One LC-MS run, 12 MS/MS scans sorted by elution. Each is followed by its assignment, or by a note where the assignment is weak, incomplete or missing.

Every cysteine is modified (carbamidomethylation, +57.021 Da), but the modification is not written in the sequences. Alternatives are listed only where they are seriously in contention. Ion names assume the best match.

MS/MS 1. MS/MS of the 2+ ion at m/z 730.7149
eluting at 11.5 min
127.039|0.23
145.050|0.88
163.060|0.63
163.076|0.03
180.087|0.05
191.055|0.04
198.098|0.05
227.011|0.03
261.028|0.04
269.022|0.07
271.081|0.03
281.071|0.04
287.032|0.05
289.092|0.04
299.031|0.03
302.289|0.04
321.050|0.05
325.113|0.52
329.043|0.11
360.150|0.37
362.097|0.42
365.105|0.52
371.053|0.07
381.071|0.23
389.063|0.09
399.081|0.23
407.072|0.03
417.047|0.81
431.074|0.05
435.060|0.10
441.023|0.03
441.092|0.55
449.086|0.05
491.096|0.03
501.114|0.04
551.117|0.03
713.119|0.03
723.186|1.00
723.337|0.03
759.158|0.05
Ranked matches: no confident match

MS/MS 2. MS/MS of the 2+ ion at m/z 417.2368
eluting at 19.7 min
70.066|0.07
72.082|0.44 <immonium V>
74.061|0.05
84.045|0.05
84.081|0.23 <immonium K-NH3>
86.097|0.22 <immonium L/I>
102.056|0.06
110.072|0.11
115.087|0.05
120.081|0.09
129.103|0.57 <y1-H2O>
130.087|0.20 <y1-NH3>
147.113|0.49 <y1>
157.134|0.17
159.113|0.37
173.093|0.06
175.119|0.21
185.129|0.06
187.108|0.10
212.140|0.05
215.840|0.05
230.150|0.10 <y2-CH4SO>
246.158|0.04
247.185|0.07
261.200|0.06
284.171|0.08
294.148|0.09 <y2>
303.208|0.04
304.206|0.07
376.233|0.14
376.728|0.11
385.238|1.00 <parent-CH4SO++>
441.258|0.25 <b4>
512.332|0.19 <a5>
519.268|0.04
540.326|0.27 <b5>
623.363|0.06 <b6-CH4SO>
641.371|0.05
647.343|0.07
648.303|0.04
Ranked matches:
- RGLNVM(+15.99)K | low

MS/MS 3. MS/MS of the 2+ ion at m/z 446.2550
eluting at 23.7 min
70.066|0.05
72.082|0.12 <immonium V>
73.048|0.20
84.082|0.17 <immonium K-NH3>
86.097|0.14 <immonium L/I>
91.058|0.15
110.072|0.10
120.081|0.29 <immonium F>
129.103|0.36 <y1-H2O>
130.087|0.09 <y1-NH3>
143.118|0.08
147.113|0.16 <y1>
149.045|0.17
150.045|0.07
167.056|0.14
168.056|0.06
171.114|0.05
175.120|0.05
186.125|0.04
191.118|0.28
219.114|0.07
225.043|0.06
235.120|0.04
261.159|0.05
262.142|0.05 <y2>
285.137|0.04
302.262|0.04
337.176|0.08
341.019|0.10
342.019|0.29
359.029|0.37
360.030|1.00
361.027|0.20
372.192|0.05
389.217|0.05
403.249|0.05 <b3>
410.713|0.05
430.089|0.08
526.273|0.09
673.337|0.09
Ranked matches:
- RVFINDK | low

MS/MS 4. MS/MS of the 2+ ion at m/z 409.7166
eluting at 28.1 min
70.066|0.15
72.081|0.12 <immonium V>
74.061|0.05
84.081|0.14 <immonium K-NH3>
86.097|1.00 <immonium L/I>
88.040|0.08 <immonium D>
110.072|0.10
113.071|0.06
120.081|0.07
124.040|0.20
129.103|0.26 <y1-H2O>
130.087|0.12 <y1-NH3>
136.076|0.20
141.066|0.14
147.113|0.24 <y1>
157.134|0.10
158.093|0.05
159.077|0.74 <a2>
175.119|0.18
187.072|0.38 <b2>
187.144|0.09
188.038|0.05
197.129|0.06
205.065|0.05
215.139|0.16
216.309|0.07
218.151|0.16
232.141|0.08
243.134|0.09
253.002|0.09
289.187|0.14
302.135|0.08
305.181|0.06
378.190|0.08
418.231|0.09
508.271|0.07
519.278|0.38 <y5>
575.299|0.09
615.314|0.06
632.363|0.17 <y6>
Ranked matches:
- ADIDASVK | low

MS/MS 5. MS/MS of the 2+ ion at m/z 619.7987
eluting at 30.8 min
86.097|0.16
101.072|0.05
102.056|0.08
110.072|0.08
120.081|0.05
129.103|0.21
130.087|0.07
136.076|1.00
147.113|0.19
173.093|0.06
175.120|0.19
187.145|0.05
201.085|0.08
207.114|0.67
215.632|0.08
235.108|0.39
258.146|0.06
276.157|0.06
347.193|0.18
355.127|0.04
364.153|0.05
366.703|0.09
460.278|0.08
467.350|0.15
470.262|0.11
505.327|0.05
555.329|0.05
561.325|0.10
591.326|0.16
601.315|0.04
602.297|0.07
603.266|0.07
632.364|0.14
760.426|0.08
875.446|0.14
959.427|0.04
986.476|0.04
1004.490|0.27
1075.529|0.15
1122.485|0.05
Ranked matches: unassigned

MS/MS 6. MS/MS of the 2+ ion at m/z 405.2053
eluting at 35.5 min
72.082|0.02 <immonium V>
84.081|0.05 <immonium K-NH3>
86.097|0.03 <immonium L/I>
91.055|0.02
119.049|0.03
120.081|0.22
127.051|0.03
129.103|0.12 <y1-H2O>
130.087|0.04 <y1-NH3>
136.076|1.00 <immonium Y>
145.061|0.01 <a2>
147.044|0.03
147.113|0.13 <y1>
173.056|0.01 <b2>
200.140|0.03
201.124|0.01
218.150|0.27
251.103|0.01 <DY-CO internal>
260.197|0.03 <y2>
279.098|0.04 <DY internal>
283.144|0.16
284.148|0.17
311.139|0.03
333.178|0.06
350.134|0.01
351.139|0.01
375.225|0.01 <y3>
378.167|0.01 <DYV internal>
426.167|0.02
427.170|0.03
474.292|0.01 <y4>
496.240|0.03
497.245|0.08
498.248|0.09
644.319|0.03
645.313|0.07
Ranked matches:
- GDYVDIK | high
PTMs: none; Molecular formula: C36H56N8O13; Mass error: -0.8 ppm

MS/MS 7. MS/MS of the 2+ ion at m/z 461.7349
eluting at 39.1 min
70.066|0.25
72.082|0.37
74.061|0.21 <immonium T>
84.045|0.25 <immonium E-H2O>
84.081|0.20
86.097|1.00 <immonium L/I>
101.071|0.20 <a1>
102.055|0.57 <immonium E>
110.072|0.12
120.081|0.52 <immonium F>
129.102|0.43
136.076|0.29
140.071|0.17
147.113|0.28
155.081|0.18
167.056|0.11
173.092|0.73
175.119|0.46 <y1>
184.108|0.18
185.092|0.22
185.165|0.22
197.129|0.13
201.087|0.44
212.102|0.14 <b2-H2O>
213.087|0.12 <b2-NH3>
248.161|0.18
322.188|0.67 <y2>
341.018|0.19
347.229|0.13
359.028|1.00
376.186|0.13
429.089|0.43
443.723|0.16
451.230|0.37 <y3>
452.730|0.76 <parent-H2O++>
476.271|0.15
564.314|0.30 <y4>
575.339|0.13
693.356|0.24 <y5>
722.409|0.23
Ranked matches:
- QTELEFR | high
PTMs: none; Molecular formula: C40H63N11O14; Mass error: -0.4 ppm

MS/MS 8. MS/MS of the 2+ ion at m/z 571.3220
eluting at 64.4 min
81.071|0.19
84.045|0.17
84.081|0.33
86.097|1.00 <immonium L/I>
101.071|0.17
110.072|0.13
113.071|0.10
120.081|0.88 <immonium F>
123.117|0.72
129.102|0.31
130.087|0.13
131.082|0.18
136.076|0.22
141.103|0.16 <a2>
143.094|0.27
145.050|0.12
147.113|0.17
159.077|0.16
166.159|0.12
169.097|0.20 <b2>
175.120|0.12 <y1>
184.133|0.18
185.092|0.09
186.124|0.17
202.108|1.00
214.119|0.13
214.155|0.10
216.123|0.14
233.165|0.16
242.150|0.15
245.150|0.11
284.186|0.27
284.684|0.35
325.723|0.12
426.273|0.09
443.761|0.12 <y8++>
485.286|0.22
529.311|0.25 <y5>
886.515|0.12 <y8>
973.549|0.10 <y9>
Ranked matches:
- APSPFLPGLSR | moderate

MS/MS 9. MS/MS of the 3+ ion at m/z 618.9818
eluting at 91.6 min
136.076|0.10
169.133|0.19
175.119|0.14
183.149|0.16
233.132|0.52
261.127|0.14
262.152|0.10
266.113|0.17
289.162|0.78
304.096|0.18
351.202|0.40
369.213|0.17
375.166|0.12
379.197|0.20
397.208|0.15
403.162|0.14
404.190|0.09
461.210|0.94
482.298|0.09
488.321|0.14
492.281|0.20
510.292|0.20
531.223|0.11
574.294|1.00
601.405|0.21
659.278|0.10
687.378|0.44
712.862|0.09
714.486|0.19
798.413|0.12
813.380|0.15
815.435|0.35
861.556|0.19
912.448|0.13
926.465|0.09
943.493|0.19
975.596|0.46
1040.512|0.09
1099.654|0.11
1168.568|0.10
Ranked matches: none found
Several fragments fit a peptide of similar m/z: M(+15.99)INFLLLISR, charge 2, m/z 618.36; its peaks: y1 at 175.119; b2 at 261.127; y2 at 262.152; y4 at 488.321; y5 at 601.405; y6 at 714.486; y7 at 861.556; y8 at 975.596

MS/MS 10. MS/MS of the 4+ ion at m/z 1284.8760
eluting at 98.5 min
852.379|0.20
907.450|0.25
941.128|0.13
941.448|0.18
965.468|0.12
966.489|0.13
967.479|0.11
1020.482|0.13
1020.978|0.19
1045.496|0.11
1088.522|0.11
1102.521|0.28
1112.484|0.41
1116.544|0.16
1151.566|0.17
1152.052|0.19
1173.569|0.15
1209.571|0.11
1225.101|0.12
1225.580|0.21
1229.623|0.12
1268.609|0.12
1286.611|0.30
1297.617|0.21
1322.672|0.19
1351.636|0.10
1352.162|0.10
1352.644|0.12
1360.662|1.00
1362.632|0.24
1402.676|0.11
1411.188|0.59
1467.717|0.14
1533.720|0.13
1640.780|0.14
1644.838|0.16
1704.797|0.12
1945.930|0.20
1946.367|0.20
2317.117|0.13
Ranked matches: unknown

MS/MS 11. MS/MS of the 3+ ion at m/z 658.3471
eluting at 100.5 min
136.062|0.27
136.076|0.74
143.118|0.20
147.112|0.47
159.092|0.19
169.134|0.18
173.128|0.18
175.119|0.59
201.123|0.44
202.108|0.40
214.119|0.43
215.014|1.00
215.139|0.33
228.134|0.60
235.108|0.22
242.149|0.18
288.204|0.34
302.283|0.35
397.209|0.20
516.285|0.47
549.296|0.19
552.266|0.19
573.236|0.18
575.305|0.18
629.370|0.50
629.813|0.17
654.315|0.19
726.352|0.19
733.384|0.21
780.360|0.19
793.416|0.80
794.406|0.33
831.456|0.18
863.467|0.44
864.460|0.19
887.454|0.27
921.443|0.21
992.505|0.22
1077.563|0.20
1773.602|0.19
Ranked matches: unassigned

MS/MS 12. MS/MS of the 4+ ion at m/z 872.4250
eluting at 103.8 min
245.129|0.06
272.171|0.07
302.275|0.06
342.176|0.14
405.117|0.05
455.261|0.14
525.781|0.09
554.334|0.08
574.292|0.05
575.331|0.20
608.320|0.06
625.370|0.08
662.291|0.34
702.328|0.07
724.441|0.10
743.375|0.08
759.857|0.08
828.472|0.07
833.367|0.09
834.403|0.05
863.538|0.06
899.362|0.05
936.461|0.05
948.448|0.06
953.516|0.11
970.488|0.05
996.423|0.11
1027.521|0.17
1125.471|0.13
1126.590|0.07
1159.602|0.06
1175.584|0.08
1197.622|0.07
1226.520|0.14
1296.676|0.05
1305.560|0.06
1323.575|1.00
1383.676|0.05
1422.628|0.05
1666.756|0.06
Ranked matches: no reliable match

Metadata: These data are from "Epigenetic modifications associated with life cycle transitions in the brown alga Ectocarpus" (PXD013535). Sample: Ectocarpus siliculosus. Digestion of the proteins employed trypsin. The spectra come from Q Exactive HF-X, and fragmentation was by HCD.